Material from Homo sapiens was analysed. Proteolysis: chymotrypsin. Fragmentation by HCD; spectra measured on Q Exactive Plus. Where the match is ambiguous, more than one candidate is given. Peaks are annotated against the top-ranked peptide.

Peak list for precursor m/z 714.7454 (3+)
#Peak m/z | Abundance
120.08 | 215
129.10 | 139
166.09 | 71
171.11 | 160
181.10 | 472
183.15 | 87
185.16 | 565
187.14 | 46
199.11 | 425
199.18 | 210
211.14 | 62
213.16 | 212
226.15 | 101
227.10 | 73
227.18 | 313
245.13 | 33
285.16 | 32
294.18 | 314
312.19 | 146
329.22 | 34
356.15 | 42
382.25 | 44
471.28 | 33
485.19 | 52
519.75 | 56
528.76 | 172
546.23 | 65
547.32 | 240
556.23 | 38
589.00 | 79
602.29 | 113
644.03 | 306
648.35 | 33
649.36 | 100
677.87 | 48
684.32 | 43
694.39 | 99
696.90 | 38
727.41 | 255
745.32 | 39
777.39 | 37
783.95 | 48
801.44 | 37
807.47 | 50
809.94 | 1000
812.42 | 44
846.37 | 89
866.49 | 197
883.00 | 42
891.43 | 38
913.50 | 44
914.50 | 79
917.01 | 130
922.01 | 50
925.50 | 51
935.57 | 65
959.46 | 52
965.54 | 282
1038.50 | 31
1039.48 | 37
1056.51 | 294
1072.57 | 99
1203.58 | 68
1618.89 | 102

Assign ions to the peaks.
y1 +F (166.09), y5 (547.32), y6 +F (694.39), y7 +L (807.47), y8 +K (935.57), y12^2 (696.90), y14 +PE (1618.89), y14^2 (809.94), y15^2 +I (866.49), y16^2 +T (917.01), y17^2 +P (965.54), y17^3 (644.03), b2 +VL (213.16), y14-NH3^2 (801.44), a2 (185.16), int(LPT-H2O) (294.18), int(LPT) (312.19), int(PEE) (356.15), int(PKGV) (382.25), int(PEEE) (485.19), int(PEEEA) (556.23), int(PEEEAK) (684.32), imm. F (120.08)

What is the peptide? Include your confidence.
VLPTIPEEEAKKLFPKGVF
Posterior probability: 99%